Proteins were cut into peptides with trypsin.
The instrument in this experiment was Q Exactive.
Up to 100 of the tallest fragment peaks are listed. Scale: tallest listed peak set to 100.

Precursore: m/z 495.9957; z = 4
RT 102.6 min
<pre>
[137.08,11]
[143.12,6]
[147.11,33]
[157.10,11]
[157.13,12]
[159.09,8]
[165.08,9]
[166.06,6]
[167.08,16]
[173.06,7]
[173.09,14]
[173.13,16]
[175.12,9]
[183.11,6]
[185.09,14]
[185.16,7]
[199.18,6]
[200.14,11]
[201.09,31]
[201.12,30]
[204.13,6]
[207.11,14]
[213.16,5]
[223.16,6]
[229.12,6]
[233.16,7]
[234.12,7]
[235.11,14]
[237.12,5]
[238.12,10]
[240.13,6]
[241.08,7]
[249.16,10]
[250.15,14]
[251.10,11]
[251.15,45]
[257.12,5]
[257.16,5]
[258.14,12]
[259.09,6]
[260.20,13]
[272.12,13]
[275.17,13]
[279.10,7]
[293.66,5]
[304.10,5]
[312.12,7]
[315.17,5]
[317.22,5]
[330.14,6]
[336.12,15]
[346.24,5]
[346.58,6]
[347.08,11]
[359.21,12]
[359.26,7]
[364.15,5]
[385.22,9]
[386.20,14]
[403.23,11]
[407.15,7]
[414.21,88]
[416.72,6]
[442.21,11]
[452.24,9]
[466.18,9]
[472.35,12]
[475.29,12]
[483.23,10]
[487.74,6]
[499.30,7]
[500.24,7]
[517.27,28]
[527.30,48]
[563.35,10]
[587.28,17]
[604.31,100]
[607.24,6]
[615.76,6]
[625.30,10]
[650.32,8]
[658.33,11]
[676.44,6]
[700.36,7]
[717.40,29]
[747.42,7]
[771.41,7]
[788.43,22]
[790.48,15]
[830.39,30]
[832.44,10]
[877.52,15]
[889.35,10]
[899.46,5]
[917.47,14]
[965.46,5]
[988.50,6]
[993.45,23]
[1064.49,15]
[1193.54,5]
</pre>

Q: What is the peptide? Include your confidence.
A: LHYIMGDYAEALSNQQK
Probability: 90%

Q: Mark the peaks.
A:
m/z 147.11: y(1)
m/z 275.17: y(2)
m/z 403.23: y(3)
m/z 517.27: y(4)
m/z 604.31: y(5)
m/z 717.40: y(6)
m/z 788.43: y(7)
m/z 917.47: y(8)
m/z 988.50: y(9)
m/z 251.15: b(2)
m/z 414.21: b(3)
m/z 527.30: b(4)
m/z 658.33: b(5)
m/z 830.39: b(7)
m/z 993.45: b(8)
m/z 1064.49: b(9)
m/z 1193.54: b(10)
m/z 257.16: y(2)-H2O
m/z 258.14: y(2)-NH3
m/z 385.22: y(3)-H2O
m/z 386.20: y(3)-NH3
m/z 500.24: y(4)-NH3
m/z 587.28: y(5)-NH3
m/z 700.36: y(6)-NH3
m/z 771.41: y(7)-NH3
m/z 899.46: y(8)-H2O
m/z 625.30: y(11)-NH3++
m/z 223.16: a(2)
m/z 499.30: a(4)
m/z 965.46: a(8)
m/z 173.06: internal GD
m/z 173.09: internal AE-CO
m/z 173.13: internal LS-CO
m/z 183.11: internal LS-H2O
m/z 201.09: internal AE
m/z 201.12: internal LS
m/z 207.11: internal YA-CO
m/z 235.11: internal YA
m/z 251.10: internal DY-CO
m/z 257.12: internal QQ
m/z 272.12: internal AEA
m/z 279.10: internal DY
m/z 304.10: internal MGD
m/z 315.17: internal LSN
m/z 330.14: internal SNQ
m/z 336.12: internal GDY
m/z 364.15: internal YAE
m/z 407.15: internal GDYA